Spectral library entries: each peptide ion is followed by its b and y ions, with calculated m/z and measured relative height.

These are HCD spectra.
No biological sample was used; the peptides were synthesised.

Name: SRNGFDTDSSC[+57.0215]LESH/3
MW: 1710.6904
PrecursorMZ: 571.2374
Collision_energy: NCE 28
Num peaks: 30
156.077 58 y_1
243.109 62 y_2
244.140 10 b_2
281.640 1 b_5++
323.137 33 y_5++
339.154 19 b_6++
358.183 5 b_3
366.653 17 y_6++
372.151 53 y_3
389.678 34 b_7++
410.169 16 y_7++
415.205 15 b_4
447.191 29 b_8++
485.235 77 y_4
490.707 21 b_9++
518.206 6 y_9++
562.273 57 b_5
614.238 2 b_11++
645.266 82 y_5
677.300 100 b_6
732.298 68 y_6
778.348 28 b_7
819.330 64 y_7
893.375 49 b_8
934.357 35 y_8
980.407 13 b_9
1035.405 6 y_9
1067.439 8 b_10
1150.432 2 y_10
1227.469 3 b_11

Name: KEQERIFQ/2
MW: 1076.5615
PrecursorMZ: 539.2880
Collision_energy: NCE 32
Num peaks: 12
147.076 26 y_1
258.145 9 b_2
294.145 12 y_2
336.177 6 b_5++
466.253 11 b_7++
563.330 12 y_4
671.347 6 b_5
692.373 18 y_5
784.431 8 b_6
820.431 66 y_6
931.500 19 b_7
949.474 100 y_7

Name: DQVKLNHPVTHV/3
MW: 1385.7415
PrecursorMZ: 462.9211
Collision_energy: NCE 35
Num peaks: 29
118.086 20 y_1
228.134 5 y_4++
244.093 100 b_2
255.145 59 y_2
276.661 72 y_5++
343.161 13 b_3
345.190 9 y_6++
356.193 49 y_3
402.212 6 y_7++
418.225 13 b_7++
455.261 25 y_4
458.754 12 y_8++
466.751 2 b_8++
471.256 2 b_4
516.285 6 b_9++
522.801 30 y_9++
552.314 84 y_5
566.809 4 b_10++
572.335 20 y_10++
584.340 9 b_5
635.339 2 b_11++
689.373 8 y_6
698.383 14 b_6
803.416 6 y_7
835.442 17 b_7
916.500 8 y_8
1031.563 2 b_9
1044.595 1 y_9
1132.611 1 b_10

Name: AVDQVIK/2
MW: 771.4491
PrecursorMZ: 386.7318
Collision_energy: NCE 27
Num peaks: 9
147.113 17 y_1
171.113 32 b_2
260.197 25 y_2
286.140 3 b_3
351.213 3 y_6++
359.265 11 y_3
487.324 11 y_4
602.351 100 y_5
701.419 11 y_6

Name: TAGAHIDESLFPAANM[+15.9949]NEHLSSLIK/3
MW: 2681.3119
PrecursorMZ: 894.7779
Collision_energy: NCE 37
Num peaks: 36
147.113 65 y_1
173.092 12 b_2
230.114 19 b_3
260.197 36 y_2
301.151 7 b_4
373.281 6 y_3
399.248 2 y_7++
438.210 100 b_5
441.701 6 b_9++
460.313 14 y_4
547.345 36 y_5
551.294 64 b_6
571.777 3 b_11++
594.308 5 y_10++
620.304 7 b_12++
660.429 23 y_6
666.321 53 b_7
686.848 5 y_12++
722.367 5 y_13++
748.362 4 b_15++
770.893 12 y_14++
795.363 45 b_8
797.488 30 y_7
844.427 3 y_15++
882.395 91 b_9
926.531 11 y_8
995.479 68 b_10
1040.573 18 y_9
1142.548 71 b_11
1301.652 9 y_11
1310.638 4 b_13
1372.689 4 y_12
1381.675 5 b_14
1443.726 3 y_13
1495.718 3 b_15
1540.779 10 y_14

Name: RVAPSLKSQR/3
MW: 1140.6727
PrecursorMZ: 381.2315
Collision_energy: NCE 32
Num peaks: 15
175.119 35 y_1
256.177 6 b_2
259.656 5 y_4++
303.178 8 y_2
327.214 60 b_3
390.210 100 y_3
408.240 3 y_7++
420.259 2 b_8++
493.293 24 y_9++
511.299 67 b_5
518.305 67 y_4
624.383 15 b_6
631.389 18 y_5
718.421 12 y_6
815.473 3 y_7

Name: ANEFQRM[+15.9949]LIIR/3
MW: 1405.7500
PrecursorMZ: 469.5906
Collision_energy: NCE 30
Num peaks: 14
175.119 20 y_1
186.087 35 b_2
201.147 2 y_3++
288.203 18 y_2
315.130 7 b_3
401.287 24 y_3
409.257 26 y_6++
473.287 54 y_7++
514.371 12 y_4
546.821 64 y_8++
611.342 100 y_9++
616.826 7 b_10++
661.407 5 y_5
668.364 46 y_10++

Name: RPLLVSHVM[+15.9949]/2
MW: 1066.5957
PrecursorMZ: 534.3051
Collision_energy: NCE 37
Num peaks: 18
166.053 38 y_1
254.161 1 b_2
265.122 32 y_2
333.719 3 b_6++
351.186 2 y_6++
367.245 2 b_3
402.181 6 y_3
402.248 51 b_7++
451.782 9 b_8++
480.329 8 b_4
489.213 5 y_4
579.398 22 b_5
588.281 2 y_5
666.430 100 b_6
701.365 2 y_6
803.489 50 b_7
902.557 3 b_8
911.502 2 y_8